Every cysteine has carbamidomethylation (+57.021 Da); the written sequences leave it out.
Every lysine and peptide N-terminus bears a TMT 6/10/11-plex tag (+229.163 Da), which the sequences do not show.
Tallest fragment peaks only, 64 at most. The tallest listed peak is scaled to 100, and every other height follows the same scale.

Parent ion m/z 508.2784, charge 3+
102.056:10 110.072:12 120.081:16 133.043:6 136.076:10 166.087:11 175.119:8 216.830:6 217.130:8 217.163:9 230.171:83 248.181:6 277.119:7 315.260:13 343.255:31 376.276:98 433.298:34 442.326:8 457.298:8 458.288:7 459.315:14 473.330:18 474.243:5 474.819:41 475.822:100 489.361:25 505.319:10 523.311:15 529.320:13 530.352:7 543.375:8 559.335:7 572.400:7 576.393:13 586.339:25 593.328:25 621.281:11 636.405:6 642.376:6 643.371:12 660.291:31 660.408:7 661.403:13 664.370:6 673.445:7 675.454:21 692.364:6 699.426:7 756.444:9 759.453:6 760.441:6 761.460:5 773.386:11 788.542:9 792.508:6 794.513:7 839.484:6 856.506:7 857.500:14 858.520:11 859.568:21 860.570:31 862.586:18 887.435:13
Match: EDGELNLM(+15.99)K
How sure: 99%
Elemental formula: C59[13C]8H113N13[15N]2O22S
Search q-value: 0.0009
Protein match: FACT complex subunit (Supt16h, D4A4J0)
Position in protein: 176-184
Protein's organism: Rattus norvegicus
Matched peaks:
376.276	y1
230.171	cleaved tag
660.291	b4
523.311	y2
459.315	y2-CH4SO
887.435	b6
773.386	b5
102.056	E immonium
572.400	y3-CH4SO
636.405	y3
474.243	b2

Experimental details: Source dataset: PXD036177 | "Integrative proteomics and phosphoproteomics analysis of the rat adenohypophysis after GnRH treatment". The sample comes from Rattus norvegicus. Conditions of this sample: material: adenohypophysis; multiplexed conditions: negative control and GnRH (gonadorelin) treated. The proteins had been digested by trypsin. Recorded with HCD fragmentation (instrument: Q Exactive HF).